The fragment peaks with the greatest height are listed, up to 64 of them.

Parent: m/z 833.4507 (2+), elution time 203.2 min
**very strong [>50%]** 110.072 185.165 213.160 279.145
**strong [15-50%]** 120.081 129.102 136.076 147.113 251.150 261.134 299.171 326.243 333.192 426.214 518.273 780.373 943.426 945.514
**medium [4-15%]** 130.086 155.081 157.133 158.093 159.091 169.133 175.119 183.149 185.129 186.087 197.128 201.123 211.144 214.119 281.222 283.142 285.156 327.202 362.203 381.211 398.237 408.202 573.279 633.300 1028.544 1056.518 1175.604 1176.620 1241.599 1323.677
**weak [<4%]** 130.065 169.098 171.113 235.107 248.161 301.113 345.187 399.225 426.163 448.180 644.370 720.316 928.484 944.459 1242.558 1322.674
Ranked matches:
1. LVLVNALYFN(deam)GQWK (near certain, 99%)
Modified residues: deamidation on N10
Molecular formula: C81H120N18O20
Mass error: -3.5 ppm
Share of listed intensity explained: 52%
Backbone bonds with an ion: 10 of 13
Protein: Plasminogen activator inhibitor 1 (SERPINE1, P05121)
Residues: 186-199
Species: Homo sapiens
Order not fixed by the main ion series: L1-V2, N5-A6, G11-Q12
Assignments: 120.081 is immonium F; 129.102 is y1-H2O; 130.086 is y1-NH3; 136.076 is immonium Y; 147.113 is y1; 157.133 is internal AL-CO; 158.093 is internal NA-CO; 159.091 is immonium W; 185.129 is internal AL; 185.165 is a2; 186.087 is internal NA; 213.160 is b2; 214.119 is internal VN; 285.156 is internal VNA; 299.171 is internal NAL; 301.113 is internal N(deam)GQ; 326.243 is b3; 327.202 is internal LVN; 333.192 is y2; 426.163 is internal YFN(deam); 448.180 is internal FN(deam)GQ; 518.273 is y4; 633.300 is y5; 780.373 is y6; 943.426 is y7; 1056.518 is y8; 1241.599 is y10

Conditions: The sample was prepared from Homo sapiens. Sample details: strain: HUVEC (primary human umbilical vein endothelial cells); material: endothelial cells; treatment: interleukin 1-beta; extract: cytoplasmic fraction; method: Q Exactive, data-dependent acquisition, label-free. The protein sample was treated with trypsin for digestion. Ions fragmented via HCD.